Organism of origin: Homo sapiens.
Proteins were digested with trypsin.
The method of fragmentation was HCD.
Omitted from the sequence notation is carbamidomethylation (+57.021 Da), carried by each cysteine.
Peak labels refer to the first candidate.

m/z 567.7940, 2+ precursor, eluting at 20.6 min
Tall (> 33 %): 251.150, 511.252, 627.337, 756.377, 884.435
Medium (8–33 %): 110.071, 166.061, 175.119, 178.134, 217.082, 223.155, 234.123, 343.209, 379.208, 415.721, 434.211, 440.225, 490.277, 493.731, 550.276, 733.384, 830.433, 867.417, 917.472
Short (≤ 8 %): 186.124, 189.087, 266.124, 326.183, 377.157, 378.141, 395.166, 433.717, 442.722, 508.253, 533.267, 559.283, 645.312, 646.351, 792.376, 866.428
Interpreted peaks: H immonium (110.071) | y1 (175.119) | a2 (223.155) | b2 (251.150) | internal HQ (266.124) | y3-NH3 (326.183) | y3 (343.209) | internal HQE-H2O (377.157) | b3 (379.208) | internal HQE (395.166) | y7-H2O^2 (433.717) | y7-NH3^2 (434.211) | y7^2 (442.722) | y4 (490.277) | b4 (508.253) | y8^2 (511.252) | parent-NH3^2 (559.283) | y5 (627.337) | b5 (645.312) | y6 (756.377) | b6 (792.376) | y7-H2O (866.428) | y7-NH3 (867.417) | y7 (884.435)
Candidate sequences: {"LHQEHFPAR": "99%"}
Modified residues: none; Elemental formula: C51H75N17O13; Calculated monoisotopic mass: 1133.5730 Da; Precursor mass error: +0.4 ppm; Matched intensity: 75%; Protein: C5a anaphylatoxin chemotactic receptor 2 (C5AR2, Q9P296); Protein positions: 175-183; Species: Homo sapiens; Neutral mass: 1133.573 Da; Residues whose order the peaks leave open: P7-A8